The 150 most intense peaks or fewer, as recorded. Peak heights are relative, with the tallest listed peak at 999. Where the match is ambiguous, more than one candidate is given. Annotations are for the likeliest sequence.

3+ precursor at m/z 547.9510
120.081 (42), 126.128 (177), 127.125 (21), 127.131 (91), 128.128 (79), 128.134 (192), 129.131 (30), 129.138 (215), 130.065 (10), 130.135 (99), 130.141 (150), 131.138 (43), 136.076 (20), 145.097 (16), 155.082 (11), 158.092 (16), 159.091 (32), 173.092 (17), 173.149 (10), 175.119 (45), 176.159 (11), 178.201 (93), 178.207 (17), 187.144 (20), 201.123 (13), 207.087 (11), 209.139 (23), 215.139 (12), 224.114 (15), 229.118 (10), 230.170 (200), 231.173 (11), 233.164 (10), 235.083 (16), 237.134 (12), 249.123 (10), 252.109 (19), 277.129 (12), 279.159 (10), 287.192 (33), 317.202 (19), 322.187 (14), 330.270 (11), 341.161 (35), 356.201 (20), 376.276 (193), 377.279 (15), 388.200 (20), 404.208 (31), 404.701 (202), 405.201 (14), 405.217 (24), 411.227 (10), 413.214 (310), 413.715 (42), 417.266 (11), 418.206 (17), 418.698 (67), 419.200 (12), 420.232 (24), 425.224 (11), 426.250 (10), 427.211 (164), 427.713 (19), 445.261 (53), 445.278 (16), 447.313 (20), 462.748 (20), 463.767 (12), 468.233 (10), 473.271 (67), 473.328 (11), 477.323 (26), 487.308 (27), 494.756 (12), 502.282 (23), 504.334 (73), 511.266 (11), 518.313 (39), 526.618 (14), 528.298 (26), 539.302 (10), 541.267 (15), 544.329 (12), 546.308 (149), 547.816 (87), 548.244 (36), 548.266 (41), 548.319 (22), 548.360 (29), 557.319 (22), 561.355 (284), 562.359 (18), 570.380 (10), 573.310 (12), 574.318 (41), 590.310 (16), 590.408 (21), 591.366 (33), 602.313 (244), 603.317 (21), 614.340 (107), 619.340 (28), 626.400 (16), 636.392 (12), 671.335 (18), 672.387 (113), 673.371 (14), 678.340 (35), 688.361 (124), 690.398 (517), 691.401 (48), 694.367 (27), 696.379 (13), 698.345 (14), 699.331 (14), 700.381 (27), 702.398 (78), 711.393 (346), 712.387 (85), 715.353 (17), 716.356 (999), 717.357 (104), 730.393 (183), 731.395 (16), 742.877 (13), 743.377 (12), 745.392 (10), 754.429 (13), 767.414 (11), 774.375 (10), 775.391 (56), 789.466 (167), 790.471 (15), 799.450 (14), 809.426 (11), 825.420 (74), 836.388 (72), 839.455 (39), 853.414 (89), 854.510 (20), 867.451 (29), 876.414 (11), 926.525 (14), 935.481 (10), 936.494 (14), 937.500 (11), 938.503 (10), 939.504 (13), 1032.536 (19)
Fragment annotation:
175.119: y(1) +R
678.340: y(5)
775.391: y(6) +P
388.200: y(6) 2+
317.202: b(1) +[+229.1629]-S
445.261: b(2) +Q
546.308: b(3) +T
730.393: b(5) +PS
867.451: b(6) +H
511.266: b(8) 2+ +PG
158.092: y(1)-NH3
557.319: y(4)-CH4SO
614.340: y(5)-CH4SO
711.393: y(6)-CH4SO
356.201: y(6)-CH4SO 2+
935.481: y(8)-CH4SO
1032.536: y(9)-CH4SO
528.298: b(3)-H2O
712.387: b(5)-H2O
425.224: b(6)-H2O 2+
417.266: a(2)
518.313: a(3)
702.398: a(5)
839.455: a(6)
526.618: prec-CH4SO 3+
159.091: Imm-W
230.170: whole tag
126.128: tag reporter
127.125: tag reporter
127.131: tag reporter
128.128: tag reporter
128.134: tag reporter
129.131: tag reporter
129.138: tag reporter
130.135: tag reporter
130.141: tag reporter
131.138: tag reporter
231.173: whole tag 13C
731.395: b(5) 13C
Peptide: [+229.1629]-SQTPSHPGWLM[+15.9949]R
Confidence: strong
Modified residues: a TMT 6/10/11-plex tag on the N-terminus and oxidation on M11 | Formula: C69[13C]4H113N20[15N]O20S | Calculated monoisotopic mass: 1640.8296 Da | Precursor error: +1.0 ppm | Intensity explained: 33% | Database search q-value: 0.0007 | Protein match: Insulin receptor (Insr, P15208) | Position in protein: 572-583 | Neutral mass: 1640.831 Da
Probably mixed in: [+229.1629]-GWENHVEGQK[+229.1629]/3 at m/z 547.96, with y(1) 376.276, b(2) 473.271, y(2) 504.334, y(3) 561.355, b(3) 602.313, y(4) 690.398, b(4) 716.356, y(5) 789.466, b(5) 853.414, y(6) 926.525

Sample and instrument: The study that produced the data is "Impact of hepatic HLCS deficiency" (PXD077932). Derived from Mus musculus. Sample details: run type: fraction series; material: liver; genotype: Hlcs floxed; time: 24 h fasted; tmt mix: eGFP-injected control and iCre-injected Hlcs liver knockout; fraction: 14. Cleavage enzyme: trypsin. Mass spectrometer: Orbitrap Fusion Lumos. Fragmentation method: HCD.